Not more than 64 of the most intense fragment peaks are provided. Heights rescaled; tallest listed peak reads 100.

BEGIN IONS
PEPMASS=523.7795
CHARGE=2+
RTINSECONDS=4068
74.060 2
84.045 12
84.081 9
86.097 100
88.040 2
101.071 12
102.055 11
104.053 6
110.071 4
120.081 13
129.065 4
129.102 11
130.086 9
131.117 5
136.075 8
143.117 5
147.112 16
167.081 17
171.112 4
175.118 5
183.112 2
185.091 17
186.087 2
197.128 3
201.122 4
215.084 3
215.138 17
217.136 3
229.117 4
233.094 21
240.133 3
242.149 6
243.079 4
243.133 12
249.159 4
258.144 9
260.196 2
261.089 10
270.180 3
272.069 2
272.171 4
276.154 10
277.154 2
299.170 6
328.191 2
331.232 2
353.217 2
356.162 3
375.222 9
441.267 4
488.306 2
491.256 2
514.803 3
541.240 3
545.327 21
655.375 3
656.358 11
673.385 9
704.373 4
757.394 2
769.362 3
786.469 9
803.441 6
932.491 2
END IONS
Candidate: EMLQGLVEK
P(correct): 99%
Lower-ranked matches: none in contention
PTMs: none | Calculated mass: 1045.5478 Da | Explained intensity: 68% | Cleavages seen: 7 of 8 | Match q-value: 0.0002 | Species: Sparus aurata
Peak annotations: 84.05 -> E-H2O immonium, 84.08 -> K-NH3 immonium, 86.10 -> L/I immonium, 101.07 -> Q immonium, 102.06 -> a1, 104.05 -> M immonium, 129.10 -> y1-H2O, 130.09 -> y1-NH3, 143.12 -> int GL-CO, 147.11 -> y1, 171.11 -> int GL, 186.09 -> int QG, 201.12 -> int VE-CO, 229.12 -> int VE, 233.09 -> a2, 242.15 -> int LQ, 243.08 -> b2-H2O, 258.14 -> y2-H2O, 261.09 -> b2, 270.18 -> int GLV, 276.15 -> y2, 299.17 -> int LQG, 328.19 -> y6-H2O 2+, 356.16 -> b3-H2O, 375.22 -> y3, 488.31 -> y4, 541.24 -> b5-H2O, 545.33 -> y5, 655.38 -> y6-H2O, 656.36 -> y6-NH3, 673.39 -> y6, 786.47 -> y7

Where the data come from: The sample was prepared from Sparus aurata. Proteins were proteolysed with trypsin. MS/MS acquired on Q Exactive.